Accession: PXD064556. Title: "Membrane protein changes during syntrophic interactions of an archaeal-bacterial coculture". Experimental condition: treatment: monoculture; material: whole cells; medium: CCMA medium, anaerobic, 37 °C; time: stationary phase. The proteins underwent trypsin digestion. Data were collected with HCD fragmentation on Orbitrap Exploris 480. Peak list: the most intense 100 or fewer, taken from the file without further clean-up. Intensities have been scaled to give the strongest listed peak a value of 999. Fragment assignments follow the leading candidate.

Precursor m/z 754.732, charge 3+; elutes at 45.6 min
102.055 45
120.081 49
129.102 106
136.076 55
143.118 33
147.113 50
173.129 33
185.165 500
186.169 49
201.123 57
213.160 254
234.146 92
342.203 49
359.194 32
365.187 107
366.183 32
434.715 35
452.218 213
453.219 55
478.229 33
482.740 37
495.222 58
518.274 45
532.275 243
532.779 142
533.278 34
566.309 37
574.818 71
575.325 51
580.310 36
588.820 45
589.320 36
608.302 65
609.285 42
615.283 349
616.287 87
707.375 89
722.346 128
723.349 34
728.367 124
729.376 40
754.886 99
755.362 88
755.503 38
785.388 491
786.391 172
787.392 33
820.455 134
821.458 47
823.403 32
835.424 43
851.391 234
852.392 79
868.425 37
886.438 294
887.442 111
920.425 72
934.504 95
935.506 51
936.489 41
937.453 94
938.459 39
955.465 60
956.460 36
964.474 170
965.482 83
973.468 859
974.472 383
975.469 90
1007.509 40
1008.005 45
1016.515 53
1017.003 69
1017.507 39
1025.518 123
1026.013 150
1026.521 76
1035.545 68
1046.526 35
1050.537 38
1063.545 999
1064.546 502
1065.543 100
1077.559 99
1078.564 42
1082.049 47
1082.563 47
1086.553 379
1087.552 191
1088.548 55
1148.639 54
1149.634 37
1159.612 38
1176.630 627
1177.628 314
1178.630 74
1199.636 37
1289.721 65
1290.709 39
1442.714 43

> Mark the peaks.
147.113 [y(1) +K], 234.146 [y(2) +S], 365.187 [y(3) +M], 452.218 [y(4) +S], 615.283 [y(5) +Y], 728.367 [y(6) +I], 785.388 [y(7) +G], 886.438 [y(8) +T], 973.468 [y(9) +S], 1086.553 [y(10) +I], 1199.636 [y(11) +I], 1442.714 [y(13) +NE], 1025.518 [y(18)^2], 1082.049 [y(19)^2 +I], 213.160 [b(2) +VI], 342.203 [b(3) +E], 707.375 [b(6) +LDH], 820.455 [b(7) +I], 934.504 [b(8) +N], 1063.545 [b(9) +E], 532.275 [b(9)^2], 1176.630 [b(10) +I], 588.820 [b(10)^2], 1289.721 [b(11) +I], 129.102 [y(1)-H2O], 868.425 [y(8)-H2O], 434.715 [y(8)-H2O^2], 955.465 [y(9)-H2O], 478.229 [y(9)-H2O^2], 1016.515 [y(18)-H2O^2], 1017.003 [y(18)-NH3^2], 1046.526 [b(9)-NH3], 1159.612 [b(10)-NH3], 580.310 [b(10)-NH3^2], 185.165 [a(2)], 1035.545 [a(9)], 1148.639 [a(10)], 173.129 [IS-CO internal], 201.123 [IS internal], 359.194 [ISTG internal], 495.222 [ELDH internal], 102.055 [immonium E], 136.076 [immonium Y], 186.169 [a(2)+i], 453.219 [y(4)+i], 532.779 [b(9)^2+i], 533.278 [b(9)^2+2i], 589.320 [b(10)^2+i], 616.287 [y(5)+i], 729.376 [y(6)+i], 786.391 [y(7)+i], 787.392 [y(7)+2i], 821.458 [b(7)+i], 887.442 [y(8)+i], 935.506 [b(8)+i], 974.472 [y(9)+i], 975.469 [y(9)+2i], 1017.507 [y(18)-NH3^2+i], 1026.013 [y(18)^2+i], 1026.521 [y(18)^2+2i], 1064.546 [b(9)+i], 1065.543 [b(9)+2i], 1087.552 [y(10)+i], 1088.548 [y(10)+2i], 1149.634 [a(10)+i], 1177.628 [b(10)+i], 1178.630 [b(10)+2i]

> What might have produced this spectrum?
VIELDHINEIISTGIYSMSK, 99%